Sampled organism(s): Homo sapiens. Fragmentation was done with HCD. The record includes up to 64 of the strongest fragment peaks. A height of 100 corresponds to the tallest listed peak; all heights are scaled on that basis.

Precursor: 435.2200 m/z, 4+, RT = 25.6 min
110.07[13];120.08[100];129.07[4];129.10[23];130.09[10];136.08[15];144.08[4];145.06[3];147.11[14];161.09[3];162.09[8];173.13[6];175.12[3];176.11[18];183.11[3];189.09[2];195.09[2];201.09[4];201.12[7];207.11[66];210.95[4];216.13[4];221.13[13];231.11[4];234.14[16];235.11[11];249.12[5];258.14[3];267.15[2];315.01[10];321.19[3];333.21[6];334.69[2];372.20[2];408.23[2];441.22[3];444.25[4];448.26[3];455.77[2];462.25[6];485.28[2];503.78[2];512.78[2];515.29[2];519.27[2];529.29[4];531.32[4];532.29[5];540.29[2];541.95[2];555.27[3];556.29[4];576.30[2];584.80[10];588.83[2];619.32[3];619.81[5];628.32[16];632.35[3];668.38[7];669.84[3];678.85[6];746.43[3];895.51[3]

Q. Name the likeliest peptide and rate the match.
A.
  SFFTSGSENLHRVEK: 99%

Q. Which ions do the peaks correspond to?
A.
mz,ion
120.08,imm F
207.11,a(2)
129.10,y(1)-H2O
628.32,y(11)^2
147.11,y(1)
221.13,internal FT-CO
110.07,imm H
235.11,b(2)
584.80,y(10)^2
130.09,y(1)-NH3
668.38,y(5)
678.85,y(12)^2
249.12,internal FT
619.81,y(11)-NH3^2
531.32,y(4)
556.29,y(9)^2
231.11,internal FT-H2O
669.84,y(12)-H2O^2
161.09,internal TS-CO
619.32,y(11)-H2O^2
895.51,y(7)
448.26,y(7)^2
258.14,y(2)-H2O
145.06,internal SG
503.78,y(8)-H2O^2
512.78,y(8)^2
189.09,internal TS
334.69,y(5)^2

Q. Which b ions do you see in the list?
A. b2.